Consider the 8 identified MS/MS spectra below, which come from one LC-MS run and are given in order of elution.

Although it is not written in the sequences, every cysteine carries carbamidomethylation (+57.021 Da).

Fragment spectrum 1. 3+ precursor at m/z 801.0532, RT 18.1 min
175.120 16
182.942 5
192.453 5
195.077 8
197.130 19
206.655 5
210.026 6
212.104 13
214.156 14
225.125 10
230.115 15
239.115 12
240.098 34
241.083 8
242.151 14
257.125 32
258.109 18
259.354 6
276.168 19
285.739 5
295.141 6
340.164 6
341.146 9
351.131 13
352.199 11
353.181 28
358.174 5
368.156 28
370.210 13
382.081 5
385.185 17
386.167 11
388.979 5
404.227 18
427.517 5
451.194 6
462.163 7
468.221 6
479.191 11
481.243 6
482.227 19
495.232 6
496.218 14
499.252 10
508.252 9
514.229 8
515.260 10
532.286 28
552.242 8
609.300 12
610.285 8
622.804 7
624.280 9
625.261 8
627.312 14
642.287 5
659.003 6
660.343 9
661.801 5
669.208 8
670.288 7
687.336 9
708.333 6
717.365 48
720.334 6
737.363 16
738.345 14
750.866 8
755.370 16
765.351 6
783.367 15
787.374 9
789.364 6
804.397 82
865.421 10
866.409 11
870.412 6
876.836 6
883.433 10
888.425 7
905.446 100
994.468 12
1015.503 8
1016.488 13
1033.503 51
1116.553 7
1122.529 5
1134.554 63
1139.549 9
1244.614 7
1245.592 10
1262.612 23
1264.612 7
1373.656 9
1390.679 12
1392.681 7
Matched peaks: [(175.120, "y1 +R"), (276.168, "y2 +T"), (404.227, "y3 +Q"), (532.286, "y4 +Q"), (660.343, "y5 +Q"), (717.365, "y6 +G"), (804.397, "y7 +S"), (905.446, "y8 +T"), (1033.503, "y9 +Q"), (1134.554, "y10 +T"), (1262.612, "y11 +Q"), (1390.679, "y12 +Q"), (1016.488, "y17 2+"), (242.151, "b2 +QL"), (370.210, "b3 +Q"), (499.252, "b4 +E"), (627.312, "b5 +Q"), (755.370, "b6 +Q"), (883.433, "b7 +Q"), (1139.549, "b9 +QQ"), (515.260, "y4-NH3"), (787.374, "y7-NH3"), (888.425, "y8-NH3"), (1015.503, "y9-H2O"), (508.252, "y9-H2O 2+"), (1116.553, "y10-H2O"), (1244.614, "y11-H2O"), (1245.592, "y11-NH3"), (622.804, "y11-H2O 2+"), (1373.656, "y12-NH3"), (750.866, "y13-H2O 2+"), (225.125, "b2-NH3"), (352.199, "b3-H2O"), (353.181, "b3-NH3"), (481.243, "b4-H2O"), (482.227, "b4-NH3"), (609.300, "b5-H2O"), (610.285, "b5-NH3"), (737.363, "b6-H2O"), (738.345, "b6-NH3"), (865.421, "b7-H2O"), (866.409, "b7-NH3"), (994.468, "b8-NH3"), (1122.529, "b9-NH3"), (214.156, "a2"), (212.104, "internal-QT-H2O"), (230.115, "internal-QT"), (240.098, "internal-QE-H2O"), (257.125, "internal-QQ"), (258.109, "internal-QE"), (340.164, "internal-QQT-H2O"), (358.174, "internal-QQT"), (368.156, "internal-QEQ-H2O"), (385.185, "internal-QQQ"), (386.167, "internal-QEQ"), (514.229, "internal-QEQQ")]
Possible peptides: {"QLQEQQQQQQTQTSGQQQTR": "secure, 99%"}
Modified residues: none
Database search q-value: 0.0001
Species: Chlamydomonas reinhardtii

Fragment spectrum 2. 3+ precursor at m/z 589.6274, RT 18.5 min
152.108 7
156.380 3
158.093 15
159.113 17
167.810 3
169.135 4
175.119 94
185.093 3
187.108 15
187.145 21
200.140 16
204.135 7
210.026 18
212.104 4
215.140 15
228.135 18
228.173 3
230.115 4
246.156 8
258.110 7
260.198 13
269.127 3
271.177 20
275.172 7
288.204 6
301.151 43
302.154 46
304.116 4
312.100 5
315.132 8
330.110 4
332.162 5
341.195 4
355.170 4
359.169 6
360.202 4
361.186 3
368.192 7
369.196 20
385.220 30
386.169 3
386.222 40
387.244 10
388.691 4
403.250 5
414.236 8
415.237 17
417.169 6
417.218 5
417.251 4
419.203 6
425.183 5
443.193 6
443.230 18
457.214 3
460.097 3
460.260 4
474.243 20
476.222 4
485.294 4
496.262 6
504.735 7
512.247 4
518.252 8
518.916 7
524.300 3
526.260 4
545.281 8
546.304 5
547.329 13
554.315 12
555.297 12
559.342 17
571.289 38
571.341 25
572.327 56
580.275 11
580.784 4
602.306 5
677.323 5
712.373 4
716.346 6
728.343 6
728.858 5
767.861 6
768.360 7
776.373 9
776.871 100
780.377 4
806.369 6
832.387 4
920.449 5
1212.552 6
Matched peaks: [(175.119, "y1 +R"), (360.202, "y4 +AGG"), (417.218, "y5 +G"), (474.243, "y6 +G"), (545.281, "y7 +A"), (602.306, "y8 +G"), (716.346, "y10 +GG"), (1212.552, "y18"), (728.343, "y20 2+ +SR"), (776.871, "y21 2+ +P"), (518.252, "y21 3+"), (215.140, "b2 +LT"), (158.093, "y1-NH3"), (457.214, "y6-NH3"), (767.861, "y21-H2O 2+"), (187.145, "a2"), (212.104, "internal-PGG"), (269.127, "internal-PGGG"), (341.195, "internal-PSR"), (768.360, "y21-H2O 2+ M+1")]
Possible peptides: {"LTPSRPGGGGGGGGGGAGGAGGR": "secure, 99%"}
Modified residues: none
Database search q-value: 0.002
Species: Chlamydomonas reinhardtii

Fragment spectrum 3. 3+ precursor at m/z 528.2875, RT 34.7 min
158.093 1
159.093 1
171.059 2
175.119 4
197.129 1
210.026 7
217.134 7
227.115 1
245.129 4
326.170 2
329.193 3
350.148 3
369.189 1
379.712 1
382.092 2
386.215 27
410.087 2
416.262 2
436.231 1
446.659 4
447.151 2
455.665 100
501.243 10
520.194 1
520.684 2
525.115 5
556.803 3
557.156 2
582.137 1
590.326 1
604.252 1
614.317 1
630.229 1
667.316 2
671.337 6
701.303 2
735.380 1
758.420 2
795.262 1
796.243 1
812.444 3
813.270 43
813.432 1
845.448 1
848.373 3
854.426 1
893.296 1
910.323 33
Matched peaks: [(175.119, "y1 +R"), (436.231, "y6 2+"), (556.803, "y8 2+ +IQ"), (614.317, "y9 2+ +D"), (671.337, "y10 2+ +N"), (735.380, "y11 2+ +K"), (158.093, "y1-NH3"), (854.426, "y6-NH3"), (159.093, "imm. W")]
Possible peptides: {"LKNDIQPWQERR": "probable, 90%"}
Modified residues: none
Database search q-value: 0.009
Species: Chlamydomonas reinhardtii

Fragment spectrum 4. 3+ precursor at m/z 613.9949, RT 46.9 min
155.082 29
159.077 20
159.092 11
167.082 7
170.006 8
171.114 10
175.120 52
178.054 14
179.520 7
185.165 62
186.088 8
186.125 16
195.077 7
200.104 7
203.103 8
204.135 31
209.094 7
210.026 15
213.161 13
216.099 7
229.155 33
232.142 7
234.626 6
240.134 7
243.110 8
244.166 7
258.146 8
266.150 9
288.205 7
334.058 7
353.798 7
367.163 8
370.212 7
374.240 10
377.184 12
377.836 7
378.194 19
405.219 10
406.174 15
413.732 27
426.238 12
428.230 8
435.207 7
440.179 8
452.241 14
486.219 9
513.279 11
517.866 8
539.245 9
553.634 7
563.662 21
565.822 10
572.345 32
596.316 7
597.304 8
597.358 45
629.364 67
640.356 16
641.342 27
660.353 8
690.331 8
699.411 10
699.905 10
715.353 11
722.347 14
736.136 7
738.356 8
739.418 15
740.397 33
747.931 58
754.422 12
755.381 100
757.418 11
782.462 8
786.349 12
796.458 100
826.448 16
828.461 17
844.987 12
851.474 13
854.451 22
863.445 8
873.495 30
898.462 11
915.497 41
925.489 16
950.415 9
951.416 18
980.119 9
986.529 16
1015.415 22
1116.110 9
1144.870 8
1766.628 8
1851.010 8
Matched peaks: [(204.135, "y2 +GK"), (374.240, "y4 +GL"), (572.345, "y6 +PT"), (629.364, "y7 +G"), (757.418, "y8 +Q"), (828.461, "y9 +A"), (915.497, "y10 +S"), (986.529, "y11 +A"), (513.279, "b4"), (641.342, "b6 +GA"), (755.381, "b7 +N"), (378.194, "b7 2+"), (854.451, "b8 +V"), (925.489, "b9 +A"), (186.125, "y2-H2O"), (739.418, "y8-H2O"), (740.397, "y8-NH3"), (370.212, "y8-H2O 2+"), (898.462, "y10-NH3"), (738.356, "b7-NH3"), (597.304, "b12-H2O 2+"), (216.099, "a2"), (240.134, "internal-VAS-H2O"), (243.110, "internal-GAN"), (258.146, "internal-VAS"), (426.238, "internal-PTGLG")]
Possible peptides: {"DQRLGANVASAQGPTGLGK": "secure, 99%"}
Modified residues: none
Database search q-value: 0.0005
Species: Chlamydomonas reinhardtii

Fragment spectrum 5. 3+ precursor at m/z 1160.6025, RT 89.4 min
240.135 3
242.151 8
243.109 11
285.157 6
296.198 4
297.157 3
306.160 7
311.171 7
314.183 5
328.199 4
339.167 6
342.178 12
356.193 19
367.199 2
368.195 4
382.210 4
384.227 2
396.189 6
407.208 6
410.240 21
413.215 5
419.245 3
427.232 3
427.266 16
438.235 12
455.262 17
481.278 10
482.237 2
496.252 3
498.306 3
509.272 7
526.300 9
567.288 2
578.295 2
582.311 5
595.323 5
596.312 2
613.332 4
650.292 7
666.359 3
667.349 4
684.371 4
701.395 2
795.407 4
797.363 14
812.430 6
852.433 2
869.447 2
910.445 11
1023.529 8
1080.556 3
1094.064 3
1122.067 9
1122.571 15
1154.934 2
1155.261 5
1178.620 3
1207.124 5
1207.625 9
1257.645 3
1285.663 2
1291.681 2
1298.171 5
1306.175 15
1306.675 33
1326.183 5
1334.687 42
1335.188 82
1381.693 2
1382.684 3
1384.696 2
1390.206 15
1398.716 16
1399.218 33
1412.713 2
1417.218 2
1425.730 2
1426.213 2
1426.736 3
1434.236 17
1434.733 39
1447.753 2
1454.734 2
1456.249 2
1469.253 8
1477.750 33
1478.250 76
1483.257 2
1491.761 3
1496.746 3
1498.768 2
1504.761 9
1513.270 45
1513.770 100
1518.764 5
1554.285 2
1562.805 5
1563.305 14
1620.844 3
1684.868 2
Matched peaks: [(306.160, "y2 +MR"), (407.208, "y3 +T"), (650.292, "y6 +GGE"), (797.363, "y7 +F"), (910.445, "y8 +I"), (1023.529, "y9 +I"), (1122.067, "y20 2+"), (1178.620, "y21 2+ +L"), (1207.124, "y22 2+ +G"), (1257.645, "y23 2+ +T"), (1306.175, "y24 2+ +P"), (1334.687, "y25 2+ +G"), (1398.716, "y26 2+ +Q"), (1434.236, "y27 2+ +A"), (1477.750, "y28 2+ +S"), (1513.270, "y29 2+ +A"), (1562.805, "y30 2+ +V"), (242.151, "b3 +LGA"), (356.193, "b4 +N"), (455.262, "b5 +V"), (526.300, "b6 +A"), (613.332, "b7 +S"), (684.371, "b8 +A"), (812.430, "b9 +Q"), (869.447, "b10 +G"), (1326.183, "y25-NH3 2+"), (1390.206, "y26-NH3 2+"), (1425.730, "y27-NH3 2+"), (1504.761, "y29-NH3 2+"), (1554.285, "y30-NH3 2+"), (339.167, "b4-NH3"), (438.235, "b5-NH3"), (509.272, "b6-NH3"), (595.323, "b7-H2O"), (666.359, "b8-H2O"), (667.349, "b8-NH3"), (795.407, "b9-NH3"), (328.199, "a4"), (427.266, "a5"), (498.306, "a6"), (1154.934, "p-NH3 3+"), (243.109, "internal-GAN"), (285.157, "internal-ANV"), (342.178, "internal-GANV"), (1122.571, "y20 2+ M+1"), (1155.261, "p-NH3 3+ M+1"), (1207.625, "y22 2+ M+1"), (1306.675, "y24 2+ M+1"), (1335.188, "y25 2+ M+1"), (1399.218, "y26 2+ M+1"), (1434.733, "y27 2+ M+1"), (1478.250, "y28 2+ M+1"), (1513.770, "y29 2+ M+1"), (1563.305, "y30 2+ M+1")]
Possible peptides: {"LGANVASAQGPTGLGKYLMRSPTGEIIFGGETMR": "secure, 99%"}
Modified residues: none
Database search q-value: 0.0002
Species: Chlamydomonas reinhardtii

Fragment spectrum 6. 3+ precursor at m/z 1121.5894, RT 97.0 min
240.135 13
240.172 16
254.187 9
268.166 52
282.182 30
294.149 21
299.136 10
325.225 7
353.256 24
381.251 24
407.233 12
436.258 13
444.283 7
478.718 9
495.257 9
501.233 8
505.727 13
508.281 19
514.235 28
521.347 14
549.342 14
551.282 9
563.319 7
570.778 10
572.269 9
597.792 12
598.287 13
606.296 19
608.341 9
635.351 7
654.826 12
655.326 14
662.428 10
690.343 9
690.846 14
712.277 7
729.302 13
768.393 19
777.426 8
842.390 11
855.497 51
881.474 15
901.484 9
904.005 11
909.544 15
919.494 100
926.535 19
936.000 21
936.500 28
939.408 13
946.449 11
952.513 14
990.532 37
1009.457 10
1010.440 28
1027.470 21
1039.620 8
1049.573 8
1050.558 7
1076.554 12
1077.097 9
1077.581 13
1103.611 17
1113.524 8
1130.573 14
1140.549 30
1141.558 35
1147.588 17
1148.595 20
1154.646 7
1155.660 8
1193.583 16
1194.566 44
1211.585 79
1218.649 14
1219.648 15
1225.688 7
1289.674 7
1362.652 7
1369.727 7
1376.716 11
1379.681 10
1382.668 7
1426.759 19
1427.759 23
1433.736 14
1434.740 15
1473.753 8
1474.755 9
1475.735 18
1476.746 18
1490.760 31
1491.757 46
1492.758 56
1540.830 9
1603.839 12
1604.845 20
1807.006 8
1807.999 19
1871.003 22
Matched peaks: [(294.149, "y2 +M[Oxidation]K"), (407.233, "y3 +L"), (508.281, "y4 +T"), (919.494, "y8"), (990.532, "y9 +A"), (1103.611, "y10 +L"), (1218.649, "y11 +D"), (1289.674, "y12 +A"), (1376.716, "y13 +S"), (1433.736, "y14 +G"), (1490.760, "y15 +G"), (1603.839, "y16 +I"), (1871.003, "y19 +PGL"), (936.000, "y19 2+"), (729.302, "b6"), (842.390, "b7 +I"), (478.718, "b8 2+ +N"), (1027.470, "b9 +A"), (514.235, "b9 2+"), (1140.549, "b10 +L"), (570.778, "b10 2+"), (1211.585, "b11 +A"), (606.296, "b11 2+"), (654.826, "b12 2+ +P"), (1379.681, "b13 +A"), (690.343, "b13 2+"), (1492.758, "b14 +L"), (1130.573, "b23 2+"), (444.283, "y4-CH4SO"), (855.497, "y8-CH4SO"), (901.484, "y8-H2O"), (926.535, "y9-CH4SO"), (1039.620, "y10-CH4SO"), (1154.646, "y11-CH4SO"), (1225.688, "y12-CH4SO"), (1426.759, "y15-CH4SO"), (1807.006, "y19-CH4SO"), (904.005, "y19-CH4SO 2+"), (712.277, "b6-NH3"), (939.408, "b8-NH3"), (1009.457, "b9-H2O"), (1010.440, "b9-NH3"), (505.727, "b9-NH3 2+"), (1076.554, "b10-CH4SO"), (1147.588, "b11-CH4SO"), (1193.583, "b11-H2O"), (1194.566, "b11-NH3"), (597.792, "b11-NH3 2+"), (1362.652, "b13-NH3"), (1474.755, "b14-H2O"), (1475.735, "b14-NH3"), (240.135, "internal-APA"), (268.166, "internal-LPG"), (282.182, "internal-LAP"), (299.136, "internal-PSN"), (381.251, "internal-LPGL"), (436.258, "internal-PALPG"), (549.342, "internal-PALPGL"), (655.326, "b12 2+ M+1"), (690.846, "b13 2+ M+1"), (936.500, "y19 2+ M+1"), (1141.558, "b10 M+1"), (1148.595, "b11-CH4SO M+1"), (1219.648, "y11 M+1"), (1427.759, "y15-CH4SO M+1"), (1434.740, "y14 M+1"), (1476.746, "b14-NH3 M+1"), (1491.757, "y15 M+1"), (1604.845, "y16 M+1")]
Possible peptides: {"QHSQTM[Oxidation]INALAPALPGLIGGSADLAPSNLTLM[Oxidation]K": "secure, 99%"}
Modified residues: oxidation on M6 and oxidation on M32
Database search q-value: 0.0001
Species: Chlamydomonas reinhardtii

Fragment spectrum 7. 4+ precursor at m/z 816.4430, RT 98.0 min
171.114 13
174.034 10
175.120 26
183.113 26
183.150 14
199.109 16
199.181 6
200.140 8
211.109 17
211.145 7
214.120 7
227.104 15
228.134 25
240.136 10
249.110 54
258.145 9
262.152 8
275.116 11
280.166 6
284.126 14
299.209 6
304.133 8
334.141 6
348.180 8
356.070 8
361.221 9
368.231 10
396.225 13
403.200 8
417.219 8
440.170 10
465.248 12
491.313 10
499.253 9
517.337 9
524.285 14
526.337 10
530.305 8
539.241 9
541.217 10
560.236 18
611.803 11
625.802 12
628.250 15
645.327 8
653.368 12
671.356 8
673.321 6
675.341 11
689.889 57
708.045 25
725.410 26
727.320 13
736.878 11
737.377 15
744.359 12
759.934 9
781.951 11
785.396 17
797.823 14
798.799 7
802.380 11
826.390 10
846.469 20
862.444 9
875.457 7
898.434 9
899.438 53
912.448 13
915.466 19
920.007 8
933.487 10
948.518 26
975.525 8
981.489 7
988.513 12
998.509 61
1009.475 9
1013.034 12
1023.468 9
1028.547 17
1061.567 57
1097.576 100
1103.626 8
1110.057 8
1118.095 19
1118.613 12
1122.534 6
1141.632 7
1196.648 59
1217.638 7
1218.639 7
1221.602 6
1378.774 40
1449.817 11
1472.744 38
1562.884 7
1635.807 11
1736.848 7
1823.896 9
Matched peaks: [(517.337, "y4"), (1378.774, "y12"), (689.889, "y12 2+"), (1449.817, "y13 +A"), (725.410, "y13 2+"), (1562.884, "y14 +L"), (781.951, "y14 2+"), (846.469, "y15 2+ +E"), (920.007, "y16 2+ +F"), (948.518, "y17 2+ +G"), (1013.034, "y18 2+ +E"), (1061.567, "y19 2+ +P"), (708.045, "y19 3+"), (499.253, "b5"), (802.380, "b8 +GM[Oxidation]V"), (915.466, "b9 +L"), (1028.547, "b10 +I"), (1141.632, "b11 +L"), (898.434, "b9-NH3"), (258.145, "a3"), (284.126, "internal-PEG"), (304.133, "internal-VGM[Oxidation]"), (334.141, "internal-EGF"), (403.200, "internal-VGM[Oxidation]V"), (417.219, "internal-GM[Oxidation]VL"), (560.236, "internal-PEGFE"), (673.321, "internal-PEGFEL")]
Possible peptides: {"GDLNVGM[Oxidation]VLILPEGFELAPPDRVPAEIKEK": "probable, 90%"}
Modified residues: oxidation on M7
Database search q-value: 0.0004
Species: Chlamydomonas reinhardtii

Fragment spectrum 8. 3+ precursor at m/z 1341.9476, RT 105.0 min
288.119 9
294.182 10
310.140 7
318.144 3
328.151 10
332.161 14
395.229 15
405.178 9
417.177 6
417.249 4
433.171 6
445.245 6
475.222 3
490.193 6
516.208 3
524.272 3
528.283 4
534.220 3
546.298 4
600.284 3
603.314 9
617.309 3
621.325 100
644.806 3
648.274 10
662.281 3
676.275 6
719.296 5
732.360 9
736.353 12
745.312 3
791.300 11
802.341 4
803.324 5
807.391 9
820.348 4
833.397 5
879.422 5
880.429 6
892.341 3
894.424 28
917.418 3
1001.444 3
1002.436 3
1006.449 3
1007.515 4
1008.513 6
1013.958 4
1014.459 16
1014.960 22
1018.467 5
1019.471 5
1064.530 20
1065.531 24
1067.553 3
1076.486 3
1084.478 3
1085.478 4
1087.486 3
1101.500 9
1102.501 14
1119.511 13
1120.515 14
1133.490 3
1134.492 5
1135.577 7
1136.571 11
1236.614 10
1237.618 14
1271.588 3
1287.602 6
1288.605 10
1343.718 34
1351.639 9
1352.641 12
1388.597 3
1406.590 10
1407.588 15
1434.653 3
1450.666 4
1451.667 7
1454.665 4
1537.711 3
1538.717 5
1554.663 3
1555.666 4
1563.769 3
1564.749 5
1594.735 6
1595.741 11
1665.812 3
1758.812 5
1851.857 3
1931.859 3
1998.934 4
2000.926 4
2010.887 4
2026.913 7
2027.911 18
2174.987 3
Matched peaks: [(294.182, "y2 +FK"), (395.229, "y3 +T"), (524.272, "y4 +E"), (621.325, "y5 +P"), (736.353, "y6 +D"), (807.391, "y7 +A"), (894.424, "y8 +S"), (1007.515, "y9 +L"), (1064.530, "y10 +G"), (1135.577, "y11 +A"), (1236.614, "y12 +T"), (1351.639, "y13 +D"), (1537.711, "y14 +W"), (1594.735, "y15 +G"), (2026.913, "y19"), (1013.958, "y19 2+"), (1087.486, "y20 2+ +F"), (617.309, "b5"), (1018.467, "b9"), (1119.511, "b10 +T"), (1287.602, "b12 +PA"), (1450.666, "b13 +Y"), (603.314, "y5-H2O"), (1001.444, "b9-NH3"), (1101.500, "b10-H2O"), (288.119, "internal-TGE"), (310.140, "internal-PET-H2O"), (318.144, "internal-GPY"), (328.151, "internal-PET"), (332.161, "internal-PAY"), (405.178, "internal-GPYS"), (417.177, "internal-FPGD"), (433.171, "internal-PGDY"), (445.245, "internal-PAYL"), (475.222, "internal-PETF"), (490.193, "internal-PGDYG"), (546.298, "internal-PAYLT"), (662.281, "internal-PYSENA"), (676.275, "internal-PGDYGW"), (1019.471, "b9 M+1"), (1065.531, "y10 M+1"), (1120.515, "b10 M+1"), (1237.618, "y12 M+1"), (1288.605, "b12 M+1"), (1352.641, "y13 M+1"), (1451.667, "b13 M+1"), (1538.717, "y14 M+1"), (1595.741, "y15 M+1")]
Possible peptides: {"WLGPYSENATPAYLTGEFPGDYGWDTAGLSADPETFK": "secure, 99%"}
Modified residues: none
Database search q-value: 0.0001

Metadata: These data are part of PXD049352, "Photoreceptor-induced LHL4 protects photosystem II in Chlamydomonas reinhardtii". The sample under study is from Chlamydomonas reinhardtii. For digestion, trypsin was used. The mass spectrometer used for acquisition was Orbitrap Exploris 480.